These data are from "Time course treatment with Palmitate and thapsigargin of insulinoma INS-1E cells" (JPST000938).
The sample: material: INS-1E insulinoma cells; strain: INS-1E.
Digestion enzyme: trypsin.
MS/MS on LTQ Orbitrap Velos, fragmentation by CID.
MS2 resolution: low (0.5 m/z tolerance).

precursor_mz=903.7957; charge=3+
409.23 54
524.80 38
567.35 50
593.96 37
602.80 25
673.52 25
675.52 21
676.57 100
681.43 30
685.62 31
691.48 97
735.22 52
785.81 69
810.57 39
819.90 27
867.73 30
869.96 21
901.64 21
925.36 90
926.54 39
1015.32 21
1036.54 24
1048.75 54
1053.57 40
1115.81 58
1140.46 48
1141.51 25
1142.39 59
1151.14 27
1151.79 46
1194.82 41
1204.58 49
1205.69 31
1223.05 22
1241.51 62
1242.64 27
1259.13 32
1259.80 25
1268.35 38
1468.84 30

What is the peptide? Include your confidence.
[iTRAQ8plex]-SVSLPIFSSFVTSQDENSASFR (secure, 99%)

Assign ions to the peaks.
409.23 is y(3); 567.35 is y(5); 681.43 is y(6); 810.57 is y(7); 925.36 is y(8); 1053.57 is y(9); 1140.46 is y(10); 1241.51 is y(11); 691.48 is b(4); 901.64 is b(6); 1048.75 is b(7); 1468.84 is b(11); 735.22 is b(11)(2+); 785.81 is b(12)(2+); 1015.32 is b(16)(2+); 1115.81 is b(18)(2+); 1194.82 is b(20)(2+); 1268.35 is b(21)(2+); 1036.54 is y(9)-NH3; 673.52 is b(4)-H2O; 819.90 is b(13)-H2O(2+); 1142.39 is b(19)-H2O(2+); 1259.13 is b(21)-H2O(2+); 926.54 is y(8)+i; 1141.51 is y(10)+i; 1242.64 is y(11)+i

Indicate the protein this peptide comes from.
RCG49771 (rCG_49771, A6K4H7, Rattus norvegicus), residues 38 to 59 (other genes whose proteins hold it: 1).

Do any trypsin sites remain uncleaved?
It has none.

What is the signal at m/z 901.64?
The peak at m/z 901.64 is assigned to b(6), which represents the first 6 residues (SVSLPI), charge 1+.

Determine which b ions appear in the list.
b4, b6, b7, b11, b12, b16, b18, b20 and b21.